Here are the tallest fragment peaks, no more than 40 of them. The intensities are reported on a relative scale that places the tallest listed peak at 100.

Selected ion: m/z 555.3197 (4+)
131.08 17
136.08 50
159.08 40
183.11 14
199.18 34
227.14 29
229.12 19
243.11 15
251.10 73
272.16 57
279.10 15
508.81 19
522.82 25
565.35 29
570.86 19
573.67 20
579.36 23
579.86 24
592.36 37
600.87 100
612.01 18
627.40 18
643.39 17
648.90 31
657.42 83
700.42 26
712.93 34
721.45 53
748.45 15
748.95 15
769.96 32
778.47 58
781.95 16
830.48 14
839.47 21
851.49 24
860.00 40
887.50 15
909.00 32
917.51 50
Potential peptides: {"TGLIDYNQLALTARLFRPR": 0.99}
PTMs: none
Monoisotopic mass: 2217.2382 Da
Matched intensity: 74%
Protein match: Serine hydroxymethyltransferase, mitochondrial (SHMT2, P34897)
Protein positions: 201-219
Neutral mass: 2217.250 Da
Stretches of unproven order: T1-G2, T12-R19
Peaks accounted for: a2 = 131.08, imm. Y = 136.08, b2 = 159.08, internal ID = 229.12, internal NQ = 243.11, internal DY-28 = 251.10, b3 = 272.16, internal DY = 279.10, y8(2+) = 508.81, y9(2+) = 565.35, y14(3+) = 573.67, y10-17(2+) = 592.36, y10(2+) = 600.87, y15(3+) = 612.01, y11-17(2+) = 648.90, y11(2+) = 657.42, y12-17(2+) = 712.93, y12(2+) = 721.45, y13-17(2+) = 769.96, y13(2+) = 778.47, y14-17(2+) = 851.49, y14(2+) = 860.00, y15-17(2+) = 909.00, y15(2+) = 917.51

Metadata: The material is from Homo sapiens. Proteolytic enzyme: trypsin. Dissociation method: HCD.